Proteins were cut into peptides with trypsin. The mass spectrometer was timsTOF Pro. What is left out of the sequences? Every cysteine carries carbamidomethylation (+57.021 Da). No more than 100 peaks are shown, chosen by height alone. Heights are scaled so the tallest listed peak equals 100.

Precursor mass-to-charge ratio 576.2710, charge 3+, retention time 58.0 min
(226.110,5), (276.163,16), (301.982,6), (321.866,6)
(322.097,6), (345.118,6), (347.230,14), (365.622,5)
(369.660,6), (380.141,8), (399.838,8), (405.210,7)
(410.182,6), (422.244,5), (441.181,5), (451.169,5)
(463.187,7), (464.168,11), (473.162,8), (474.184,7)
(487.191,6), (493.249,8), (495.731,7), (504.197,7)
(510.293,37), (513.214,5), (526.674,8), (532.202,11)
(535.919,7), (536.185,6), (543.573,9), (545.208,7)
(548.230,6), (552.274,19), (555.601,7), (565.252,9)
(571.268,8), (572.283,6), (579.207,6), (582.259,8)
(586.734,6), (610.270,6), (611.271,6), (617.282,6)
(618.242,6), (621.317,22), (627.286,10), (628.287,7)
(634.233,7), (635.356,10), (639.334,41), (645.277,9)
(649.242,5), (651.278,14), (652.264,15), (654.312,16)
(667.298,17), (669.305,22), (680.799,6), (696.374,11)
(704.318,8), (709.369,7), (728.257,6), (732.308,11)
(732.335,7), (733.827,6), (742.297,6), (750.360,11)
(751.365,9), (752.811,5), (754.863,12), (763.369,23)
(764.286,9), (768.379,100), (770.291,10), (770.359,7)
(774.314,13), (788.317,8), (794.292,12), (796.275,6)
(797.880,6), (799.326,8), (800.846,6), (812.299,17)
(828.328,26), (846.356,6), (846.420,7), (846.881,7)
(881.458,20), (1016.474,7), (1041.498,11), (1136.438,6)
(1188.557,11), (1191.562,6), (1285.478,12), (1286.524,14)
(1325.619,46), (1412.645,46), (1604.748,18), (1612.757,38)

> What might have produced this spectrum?
NSLSHFCIEEYSIK
Probability correct: 99%

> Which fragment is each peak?
ion	m/z
y6	768.379
y10	1325.619
y11	1412.645
y5	639.334
y13	1612.757
y4	510.293
y12++	763.369
y5-H2O	621.317
b6-NH3	669.305
y7	881.458
y10-H2O++	654.312
y3	347.230
y12-NH3++	754.863
y8	1041.498
y6-H2O	750.360
y9	1188.557
y6-H2O 13C	751.365
y13-H2O++	797.880
b7	846.356

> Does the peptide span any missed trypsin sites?
There are none.

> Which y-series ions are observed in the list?
y3, y4, y5, y6, y7, y8, y9, y10, y11, y12 and y13.

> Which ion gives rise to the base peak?
The ion observed at m/z 768.379 is y6. It represents the last 6 residues (EEYSIK), charge 1+.

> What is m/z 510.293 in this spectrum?
Ion y4 is the peak at m/z 510.293: the last 4 residues (YSIK), charge 1+.